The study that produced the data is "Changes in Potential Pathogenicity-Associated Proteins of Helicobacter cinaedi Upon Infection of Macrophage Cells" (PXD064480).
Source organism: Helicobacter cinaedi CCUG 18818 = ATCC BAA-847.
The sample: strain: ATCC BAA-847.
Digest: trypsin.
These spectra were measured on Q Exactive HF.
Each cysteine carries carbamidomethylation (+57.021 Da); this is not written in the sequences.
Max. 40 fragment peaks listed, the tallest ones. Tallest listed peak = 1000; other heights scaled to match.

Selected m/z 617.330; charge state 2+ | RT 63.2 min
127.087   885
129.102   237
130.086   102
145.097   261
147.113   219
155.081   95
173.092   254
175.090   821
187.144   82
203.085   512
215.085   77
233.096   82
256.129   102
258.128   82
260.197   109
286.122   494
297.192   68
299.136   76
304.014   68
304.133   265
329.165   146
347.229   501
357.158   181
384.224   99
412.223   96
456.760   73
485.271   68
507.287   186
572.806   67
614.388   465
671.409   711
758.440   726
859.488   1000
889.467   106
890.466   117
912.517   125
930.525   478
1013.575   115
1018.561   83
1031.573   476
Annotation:
127.09	internal GP-28
129.10	y1-18
130.09	y1-17
145.10	internal TA-28
147.11	y1
155.08	internal GP
173.09	internal TA
175.09	a2
203.09	b2
215.09	internal MT-18
233.10	internal MT
260.20	y2
286.12	b3-18
299.14	internal SGPG
304.13	b3
347.23	y3
357.16	b4-18
456.76	y10-18^2
507.29	y11-18^2
572.81	y12-18^2
614.39	y6
671.41	y7
758.44	y8
859.49	y9
912.52	y10-18
930.53	y10
1031.57	y11
Suggested sequence: AMTATSGPGISLK (confident, 99%)
Elemental formula: C52H92N14O18S
Theoretical neutral mass: 1232.6435 Da
Share of listed intensity explained: 88%
Source protein: 2-oxoglutarate-acceptor oxidoreductase subunit (oorA, A0AAI8MNW6)
Location: 73-85